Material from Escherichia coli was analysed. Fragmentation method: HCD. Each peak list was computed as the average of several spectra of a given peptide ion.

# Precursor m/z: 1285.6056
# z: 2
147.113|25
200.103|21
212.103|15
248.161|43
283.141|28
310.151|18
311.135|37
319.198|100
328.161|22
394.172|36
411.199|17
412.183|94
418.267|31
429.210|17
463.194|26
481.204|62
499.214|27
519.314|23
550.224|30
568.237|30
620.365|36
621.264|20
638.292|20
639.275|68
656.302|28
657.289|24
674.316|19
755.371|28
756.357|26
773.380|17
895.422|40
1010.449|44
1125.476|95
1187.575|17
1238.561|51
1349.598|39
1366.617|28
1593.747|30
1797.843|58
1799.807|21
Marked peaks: 147.113 -> y1 +K; 248.161 -> y2 +T; 319.198 -> y3 +A; 418.267 -> y4 +V; 519.314 -> y5 +T; 620.365 -> y6 +T; 895.422 -> y8 +C(cam)D; 1010.449 -> y9 +D; 1125.476 -> y10 +N(deam); 1238.561 -> y11 +L; 1366.617 -> y12 +Q; 1593.747 -> y14 +NI; 1797.843 -> y16 +GF; 200.103 -> b2 +QA; 328.161 -> b4 +GA; 429.210 -> b5 +T; 674.316 -> b8 +SSA; 773.380 -> b9 +V; 1349.598 -> y12-NH3; 310.151 -> b4-H2O; 311.135 -> b4-NH3; 411.199 -> b5-H2O; 412.183 -> b5-NH3; 499.214 -> b6-NH3; 656.302 -> b8-H2O; 657.289 -> b8-NH3; 755.371 -> b9-H2O; 756.357 -> b9-NH3; 1187.575 -> b13-NH3
First choice: QAGATSSAVGFNIQLN(deam)DC(cam)DTTVATK [firm]
PTMs: deamidation on N16 and carbamidomethylation on C18
Molecular formula: C106H172N30O42S
Share of listed intensity explained: 75%